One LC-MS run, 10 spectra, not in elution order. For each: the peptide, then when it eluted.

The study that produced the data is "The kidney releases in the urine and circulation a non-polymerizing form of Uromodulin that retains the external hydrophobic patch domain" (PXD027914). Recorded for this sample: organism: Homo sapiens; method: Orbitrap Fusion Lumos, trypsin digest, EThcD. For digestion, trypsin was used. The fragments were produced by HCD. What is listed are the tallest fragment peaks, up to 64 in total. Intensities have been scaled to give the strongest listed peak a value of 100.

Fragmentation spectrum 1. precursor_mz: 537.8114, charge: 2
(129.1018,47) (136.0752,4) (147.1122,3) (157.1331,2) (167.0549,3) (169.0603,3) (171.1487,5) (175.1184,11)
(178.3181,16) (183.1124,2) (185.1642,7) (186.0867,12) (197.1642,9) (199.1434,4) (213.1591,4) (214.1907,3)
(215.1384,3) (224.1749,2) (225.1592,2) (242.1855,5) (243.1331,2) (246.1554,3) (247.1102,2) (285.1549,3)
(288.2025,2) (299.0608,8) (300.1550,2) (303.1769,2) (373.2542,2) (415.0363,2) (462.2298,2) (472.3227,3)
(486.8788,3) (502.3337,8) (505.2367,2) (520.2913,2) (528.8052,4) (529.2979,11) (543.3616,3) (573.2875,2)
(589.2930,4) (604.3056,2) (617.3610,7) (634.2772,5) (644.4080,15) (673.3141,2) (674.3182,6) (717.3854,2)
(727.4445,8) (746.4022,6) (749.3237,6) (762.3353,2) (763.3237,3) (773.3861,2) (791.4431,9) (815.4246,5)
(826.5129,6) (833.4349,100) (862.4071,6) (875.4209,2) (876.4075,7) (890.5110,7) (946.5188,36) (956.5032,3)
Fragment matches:
175.1184,y1
288.2025,y2
502.3337,y4
617.3610,y5
746.4022,y6
833.4349,y7
946.5188,y8
242.1855,b2
573.2875,b5
815.4246,y7-H2O
224.1749,b2-H2O
225.1592,b2-NH3
214.1907,a2
528.8052,precursor-H2O^2
529.2979,precursor-NH3^2
215.1384,int. TL
Interpretation: KISEDTLIR, probability 0.99
Likely interfering peptide: GQVM(+15.99)TAVVVR [z=2] - b2 186.0867, b3 285.1549, y3 373.2542, y4 472.3227, y5 543.3616, y6 644.4080, y7 791.4431, y8 890.5110
RT: 27.1 min

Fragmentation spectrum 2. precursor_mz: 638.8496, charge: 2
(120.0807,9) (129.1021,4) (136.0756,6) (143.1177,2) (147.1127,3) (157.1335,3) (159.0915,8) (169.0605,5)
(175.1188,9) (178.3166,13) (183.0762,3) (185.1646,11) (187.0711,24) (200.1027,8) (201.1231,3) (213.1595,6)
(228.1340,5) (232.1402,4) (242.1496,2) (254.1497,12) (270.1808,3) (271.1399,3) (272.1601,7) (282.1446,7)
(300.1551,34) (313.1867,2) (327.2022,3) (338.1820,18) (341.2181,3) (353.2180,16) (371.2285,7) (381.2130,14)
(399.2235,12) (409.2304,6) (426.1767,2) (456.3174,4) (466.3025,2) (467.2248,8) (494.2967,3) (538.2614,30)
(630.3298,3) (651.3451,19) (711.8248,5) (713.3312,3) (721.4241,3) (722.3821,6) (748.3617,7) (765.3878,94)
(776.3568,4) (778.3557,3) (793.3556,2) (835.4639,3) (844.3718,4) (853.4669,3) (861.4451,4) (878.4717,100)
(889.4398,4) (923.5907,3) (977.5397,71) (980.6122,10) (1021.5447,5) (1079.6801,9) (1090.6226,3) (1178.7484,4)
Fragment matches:
175.1188,y1
338.1820,y2
467.2248,y3
538.2614,y4
651.3451,y5
765.3878,y6
878.4717,y7
977.5397,y8
1090.6226,y9
187.0711,b2
300.1551,b3
399.2235,b4
748.3617,y6-NH3
861.4451,y7-NH3
169.0605,b2-H2O
282.1446,b3-H2O
381.2130,b4-H2O
494.2967,b5-H2O
721.4241,b7-H2O
272.1601,a3
371.2285,a4
630.3298,precursor-NH3^2
185.1646,int. IV-CO
213.1595,int. IV
228.1340,int. IN
270.1808,int. GIV
327.2022,int. VIN
341.2181,int. INL
136.0756,immonium Y
Interpretation: EGIVINLAEYR, probability 0.99
Likely interfering peptide: AQAAGVQLVVGPLEKPLVK [z=3] - y1 147.1127, b2 200.1027, b3 271.1399, y4 456.3174, y8 923.5907, y9 980.6122, y10 1079.6801, y11 1178.7484
RT: 95.0 min

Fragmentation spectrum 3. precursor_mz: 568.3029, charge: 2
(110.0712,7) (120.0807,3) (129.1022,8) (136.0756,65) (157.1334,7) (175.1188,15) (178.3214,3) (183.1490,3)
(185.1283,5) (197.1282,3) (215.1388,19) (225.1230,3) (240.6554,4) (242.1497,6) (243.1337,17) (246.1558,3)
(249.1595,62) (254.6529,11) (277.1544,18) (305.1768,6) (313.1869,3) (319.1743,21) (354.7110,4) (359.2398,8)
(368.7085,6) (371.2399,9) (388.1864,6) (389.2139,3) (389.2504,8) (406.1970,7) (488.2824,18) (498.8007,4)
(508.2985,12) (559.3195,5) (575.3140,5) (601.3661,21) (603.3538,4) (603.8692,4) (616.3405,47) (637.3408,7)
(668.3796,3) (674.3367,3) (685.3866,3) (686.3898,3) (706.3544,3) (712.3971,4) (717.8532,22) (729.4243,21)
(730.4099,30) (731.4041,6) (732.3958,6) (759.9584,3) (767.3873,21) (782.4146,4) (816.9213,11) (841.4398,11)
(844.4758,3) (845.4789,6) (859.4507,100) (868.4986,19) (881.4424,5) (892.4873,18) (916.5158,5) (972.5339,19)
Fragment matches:
175.1188,y1
246.1558,y2
359.2398,y3
488.2824,y4
601.3661,y5
730.4099,y6
859.4507,y7
972.5339,y8
277.1544,b2
406.1970,b3
712.3971,y6-H2O
841.4398,y7-H2O
388.1864,b3-H2O
249.1595,a2
157.1334,int. LA-CO
185.1283,int. LA
215.1388,int. LE-CO
225.1230,int. LE-H2O
243.1337,int. LE
136.0756,immonium Y
Interpretation: YLEELELAR, probability 0.99
Likely interfering peptide: RTLHEVVSGERDALMADITR [z=4] - b3 371.2399, y3 389.2504, b4 508.2985, y5 575.3140, b5 637.3408, y6 706.3544
RT: 78.0 min

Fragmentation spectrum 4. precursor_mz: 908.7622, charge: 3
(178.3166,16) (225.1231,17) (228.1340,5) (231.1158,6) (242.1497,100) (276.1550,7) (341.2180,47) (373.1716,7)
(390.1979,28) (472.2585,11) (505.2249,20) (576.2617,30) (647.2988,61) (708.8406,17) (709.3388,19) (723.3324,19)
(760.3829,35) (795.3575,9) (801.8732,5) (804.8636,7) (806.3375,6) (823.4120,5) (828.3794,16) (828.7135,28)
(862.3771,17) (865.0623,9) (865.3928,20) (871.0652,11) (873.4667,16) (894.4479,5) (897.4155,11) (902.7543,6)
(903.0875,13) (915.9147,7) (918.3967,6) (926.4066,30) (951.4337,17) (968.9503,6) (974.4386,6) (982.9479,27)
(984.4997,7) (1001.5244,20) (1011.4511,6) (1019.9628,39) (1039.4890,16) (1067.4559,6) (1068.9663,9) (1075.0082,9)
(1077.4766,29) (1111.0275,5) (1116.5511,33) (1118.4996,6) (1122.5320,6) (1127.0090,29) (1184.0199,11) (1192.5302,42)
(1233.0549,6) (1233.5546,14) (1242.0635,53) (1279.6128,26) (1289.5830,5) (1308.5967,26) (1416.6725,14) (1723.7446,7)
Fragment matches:
276.1550,y2
390.1979,y3
505.2249,y4
576.2617,y5
647.2988,y6
760.3829,y7
873.4667,y8
1001.5244,y9
1116.5511,y10
1279.6128,y11
1416.6725,y12
708.8406,y12^2
801.8732,y14^2
915.9147,y16^2
951.4337,y17^2
1019.9628,y18^2
1077.4766,y19^2
1127.0090,y20^2
1192.5302,y21^2
795.3575,y21^3
1242.0635,y22^2
828.3794,y22^3
871.0652,y23^3
242.1497,b2
341.2180,b3
472.2585,b4
823.4120,b7
894.4479,b8
1122.5320,b10
1308.5967,b12
723.3324,b13^2
804.8636,b14^2
1723.7446,b15
862.3771,b15^2
926.4066,b16^2
982.9479,b17^2
1039.4890,b18^2
1075.0082,b19^2
1289.5830,b23^2
373.1716,y3-NH3
984.4997,y9-NH3
1011.4511,y18-NH3^2
1068.9663,y19-NH3^2
1118.4996,y20-NH3^2
1184.0199,y21-NH3^2
1233.0549,y22-H2O^2
1233.5546,y22-NH3^2
225.1231,b2-NH3
974.4386,b17-NH3^2
902.7543,precursor-H2O^3
903.0875,precursor-NH3^3
228.1340,int. QV
231.1158,int. VM
709.3388,y12^2+i
828.7135,y22^3+i
Interpretation: IQVMVDHANNGEHYDQLIAADNEK, probability 0.99
RT: 67.4 min

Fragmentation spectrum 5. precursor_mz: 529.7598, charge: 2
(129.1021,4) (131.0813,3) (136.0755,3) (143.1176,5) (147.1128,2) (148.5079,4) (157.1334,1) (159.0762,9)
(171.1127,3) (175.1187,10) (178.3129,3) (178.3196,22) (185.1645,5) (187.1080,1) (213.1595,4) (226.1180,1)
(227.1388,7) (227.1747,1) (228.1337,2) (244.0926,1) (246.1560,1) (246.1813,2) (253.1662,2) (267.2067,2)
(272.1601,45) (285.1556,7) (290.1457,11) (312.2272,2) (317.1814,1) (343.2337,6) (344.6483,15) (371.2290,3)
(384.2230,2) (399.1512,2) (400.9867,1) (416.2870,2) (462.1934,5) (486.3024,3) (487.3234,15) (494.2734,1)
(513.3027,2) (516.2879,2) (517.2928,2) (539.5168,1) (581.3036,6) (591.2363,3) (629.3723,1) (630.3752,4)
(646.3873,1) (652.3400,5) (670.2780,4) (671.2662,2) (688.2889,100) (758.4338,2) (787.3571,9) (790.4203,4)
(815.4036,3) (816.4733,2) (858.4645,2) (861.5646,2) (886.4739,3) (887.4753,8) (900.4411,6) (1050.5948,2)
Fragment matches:
175.1187,y1
290.1457,y2
462.1934,y4
591.2363,y5
688.2889,y6
344.6483,y6^2
787.3571,y7
900.4411,y8
159.0762,b2
272.1601,b3
371.2290,b4
670.2780,y6-H2O
671.2662,y6-NH3
131.0813,a2
343.2337,a4
185.1645,int. LV-CO
213.1595,int. LV
399.1512,int. PEGD
Interpretation: SALVPEGDDR, probability 0.99
RT: 26.3 min

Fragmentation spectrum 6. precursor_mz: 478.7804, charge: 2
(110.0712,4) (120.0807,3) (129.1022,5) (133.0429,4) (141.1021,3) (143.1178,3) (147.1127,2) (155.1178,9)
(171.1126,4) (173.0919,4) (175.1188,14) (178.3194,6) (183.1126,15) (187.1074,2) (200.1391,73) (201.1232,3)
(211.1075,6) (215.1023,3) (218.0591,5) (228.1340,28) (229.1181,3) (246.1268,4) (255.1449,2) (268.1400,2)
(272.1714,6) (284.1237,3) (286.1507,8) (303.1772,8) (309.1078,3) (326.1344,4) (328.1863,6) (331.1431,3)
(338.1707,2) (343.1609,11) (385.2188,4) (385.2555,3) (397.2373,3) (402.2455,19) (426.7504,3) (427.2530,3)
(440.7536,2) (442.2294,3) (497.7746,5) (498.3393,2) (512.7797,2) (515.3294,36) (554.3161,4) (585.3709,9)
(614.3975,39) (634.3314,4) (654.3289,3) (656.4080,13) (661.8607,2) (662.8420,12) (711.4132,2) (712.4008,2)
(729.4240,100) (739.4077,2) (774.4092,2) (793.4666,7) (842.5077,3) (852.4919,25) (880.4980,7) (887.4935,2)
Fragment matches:
175.1188,y1
303.1772,y2
402.2455,y3
515.3294,y4
614.3975,y5
729.4240,y6
842.5077,y7
228.1340,b2
343.1609,b3
442.2294,b4
286.1507,y2-NH3
385.2188,y3-NH3
711.4132,y6-H2O
712.4008,y6-NH3
211.1075,b2-NH3
326.1344,b3-NH3
200.1391,a2
187.1074,int. DV-CO
201.1232,int. LD-CO
215.1023,int. DV
229.1181,int. LD
328.1863,int. LDV
427.2530,int. DVLV
Interpretation: NLDVLVQR, probability 0.99
RT: 52.6 min

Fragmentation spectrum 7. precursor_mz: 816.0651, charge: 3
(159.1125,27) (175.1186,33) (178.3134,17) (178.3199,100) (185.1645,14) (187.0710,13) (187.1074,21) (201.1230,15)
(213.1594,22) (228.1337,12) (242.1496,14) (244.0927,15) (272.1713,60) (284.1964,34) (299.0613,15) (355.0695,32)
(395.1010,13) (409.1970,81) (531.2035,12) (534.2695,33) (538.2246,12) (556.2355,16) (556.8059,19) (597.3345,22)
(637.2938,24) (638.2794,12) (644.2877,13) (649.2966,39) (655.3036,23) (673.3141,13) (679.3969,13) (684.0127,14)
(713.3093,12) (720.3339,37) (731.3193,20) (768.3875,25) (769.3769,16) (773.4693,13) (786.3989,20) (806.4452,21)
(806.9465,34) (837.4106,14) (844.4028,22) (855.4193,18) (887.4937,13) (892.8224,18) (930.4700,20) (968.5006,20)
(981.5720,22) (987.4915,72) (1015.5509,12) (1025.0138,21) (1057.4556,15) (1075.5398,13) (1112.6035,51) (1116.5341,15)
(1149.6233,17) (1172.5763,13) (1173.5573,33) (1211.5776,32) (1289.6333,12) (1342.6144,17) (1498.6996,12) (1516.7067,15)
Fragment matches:
175.1186,y1
534.2695,y4
649.2966,y5
720.3339,y6
409.1970,y7^2
930.4700,y8
987.4915,y9
1116.5341,y10
1173.5573,y11
187.1074,b2
673.3141,b7
786.3989,b8
1172.5763,b12
1516.7067,b16
556.2355,b6-H2O
655.3036,b7-H2O
768.3875,b8-H2O
769.3769,b8-NH3
855.4193,b9-H2O
968.5006,b10-H2O
1498.6996,b16-H2O
159.1125,a2
185.1645,int. VI-CO
187.0710,int. AD
201.1230,int. TV
213.1594,int. VI
244.0927,int. GEG
Interpretation: SVGDNTVISIADTGEGIPADMVER, probability 0.99
RT: 128.6 min

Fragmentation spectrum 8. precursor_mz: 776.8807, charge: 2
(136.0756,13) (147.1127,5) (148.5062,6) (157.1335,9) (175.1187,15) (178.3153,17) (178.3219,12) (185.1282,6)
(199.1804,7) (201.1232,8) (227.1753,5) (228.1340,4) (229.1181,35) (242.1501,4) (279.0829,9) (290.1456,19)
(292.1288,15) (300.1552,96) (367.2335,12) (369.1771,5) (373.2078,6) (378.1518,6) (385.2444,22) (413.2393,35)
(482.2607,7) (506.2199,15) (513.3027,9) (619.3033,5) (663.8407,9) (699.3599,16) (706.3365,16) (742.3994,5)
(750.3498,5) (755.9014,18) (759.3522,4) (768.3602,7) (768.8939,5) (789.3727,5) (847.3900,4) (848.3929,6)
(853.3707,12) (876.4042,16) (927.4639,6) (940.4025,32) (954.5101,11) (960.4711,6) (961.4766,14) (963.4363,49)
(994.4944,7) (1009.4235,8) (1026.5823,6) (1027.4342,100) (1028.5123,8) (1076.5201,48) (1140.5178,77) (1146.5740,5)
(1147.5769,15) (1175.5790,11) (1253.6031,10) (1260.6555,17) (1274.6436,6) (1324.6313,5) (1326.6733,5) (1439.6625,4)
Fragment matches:
175.1187,y1
290.1456,y2
506.2199,y4
619.3033,y5
706.3365,y6
853.3707,y7
940.4025,y8
1027.4342,y9
1140.5178,y10
1253.6031,y11
1324.6313,y12
1439.6625,y13
229.1181,b2
300.1552,b3
413.2393,b4
789.3727,y7-CH4SO
876.4042,y8-CH4SO
963.4363,y9-CH4SO
1009.4235,y9-H2O
1076.5201,y10-CH4SO
201.1232,a2
385.2444,a4
768.3602,precursor-NH3^2
157.1335,int. AI-CO
185.1282,int. AI
199.1804,int. IL-CO
227.1753,int. IL
Interpretation: IDAILSSM(+15.99)SITDDR, probability 0.99
RT: 76.2 min

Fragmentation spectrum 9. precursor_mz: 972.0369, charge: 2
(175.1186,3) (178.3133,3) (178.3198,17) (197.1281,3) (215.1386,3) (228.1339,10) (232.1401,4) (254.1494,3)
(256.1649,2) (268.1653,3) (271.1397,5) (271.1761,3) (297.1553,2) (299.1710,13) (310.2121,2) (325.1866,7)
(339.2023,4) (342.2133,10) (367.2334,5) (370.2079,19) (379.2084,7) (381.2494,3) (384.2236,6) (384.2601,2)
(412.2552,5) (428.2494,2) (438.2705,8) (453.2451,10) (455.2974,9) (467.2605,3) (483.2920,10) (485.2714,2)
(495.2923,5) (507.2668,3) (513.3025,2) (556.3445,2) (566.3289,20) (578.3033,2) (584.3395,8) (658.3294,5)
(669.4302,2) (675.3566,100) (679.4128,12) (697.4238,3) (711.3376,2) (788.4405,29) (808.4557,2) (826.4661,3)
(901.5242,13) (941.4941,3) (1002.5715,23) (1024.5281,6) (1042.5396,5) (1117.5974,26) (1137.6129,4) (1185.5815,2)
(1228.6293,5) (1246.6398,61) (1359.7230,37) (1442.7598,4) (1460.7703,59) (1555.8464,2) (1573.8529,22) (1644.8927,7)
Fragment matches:
175.1186,y1
232.1401,y2
379.2084,y3
507.2668,y4
578.3033,y5
675.3566,y6
788.4405,y7
901.5242,y8
1002.5715,y9
1117.5974,y10
1246.6398,y11
1359.7230,y12
1460.7703,y13
1573.8529,y14
1644.8927,y15
228.1339,b3
299.1710,b4
370.2079,b5
483.2920,b6
584.3395,b7
697.4238,b8
826.4661,b9
941.4941,b10
1042.5396,b11
658.3294,y6-NH3
1228.6293,y11-H2O
1442.7598,y13-H2O
1555.8464,y14-H2O
566.3289,b7-H2O
679.4128,b8-H2O
808.4557,b9-H2O
1024.5281,b11-H2O
1137.6129,b12-H2O
271.1761,a4
342.2133,a5
455.2974,a6
556.3445,a7
669.4302,a8
197.1281,int. LT-H2O
215.1386,int. LT
256.1649,int. AAL
297.1553,int. PAQ
Interpretation: AGVAALTIEDTLLPAQFGR, probability 0.99
RT: 145.1 min

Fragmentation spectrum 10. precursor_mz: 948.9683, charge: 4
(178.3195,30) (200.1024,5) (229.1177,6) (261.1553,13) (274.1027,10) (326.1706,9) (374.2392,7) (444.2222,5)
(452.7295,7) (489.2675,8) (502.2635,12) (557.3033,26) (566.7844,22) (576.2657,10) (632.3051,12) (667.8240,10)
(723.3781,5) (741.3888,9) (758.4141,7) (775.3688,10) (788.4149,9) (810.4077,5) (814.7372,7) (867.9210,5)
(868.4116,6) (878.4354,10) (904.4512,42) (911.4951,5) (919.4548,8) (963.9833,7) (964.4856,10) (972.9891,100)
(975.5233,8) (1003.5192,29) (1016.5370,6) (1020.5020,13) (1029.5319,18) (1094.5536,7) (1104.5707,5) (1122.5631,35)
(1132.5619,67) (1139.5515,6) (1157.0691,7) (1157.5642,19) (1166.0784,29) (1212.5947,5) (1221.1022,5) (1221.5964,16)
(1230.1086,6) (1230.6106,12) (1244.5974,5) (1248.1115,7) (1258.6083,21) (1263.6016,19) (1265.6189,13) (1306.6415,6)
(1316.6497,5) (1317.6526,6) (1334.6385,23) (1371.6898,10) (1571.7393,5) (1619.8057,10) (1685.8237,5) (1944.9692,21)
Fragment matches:
261.1553,y2
374.2392,y3
489.2675,y4
788.4149,y7
919.4548,y8
1020.5020,y9
1157.5642,y10
1258.6083,y11
1371.6898,y12
1619.8057,y14
810.4077,y14^2
867.9210,y15^2
1944.9692,y17
972.9891,y17^2
1029.5319,y18^2
1122.5631,y20^2
1166.0784,y21^2
1230.1086,y22^2
1265.6189,y23^2
444.2222,b4
557.3033,b5
741.3888,b7
904.4512,b8
452.7295,b8^2
1003.5192,b9
502.2635,b9^2
1132.5619,b10
566.7844,b10^2
1263.6016,b11
632.3051,b11^2
1334.6385,b12
667.8240,b12^2
775.3688,b14^2
1139.5515,y10-H2O
963.9833,y17-H2O^2
1157.0691,y21-H2O^2
1221.1022,y22-H2O^2
1221.5964,y22-NH3^2
723.3781,b7-H2O
975.5233,a9
1104.5707,a10
1306.6415,a12
200.1024,int. AQ
229.1177,int. VE
274.1027,int. SGE
326.1706,int. PLD
576.2657,int. PSYVE
964.4856,y17-H2O^2+i
1230.6106,y22^2+i
Interpretation: GRTELPSYVEMAQSGEIPLDTFITHTMGLEDINK, probability 0.99
RT: 162.0 min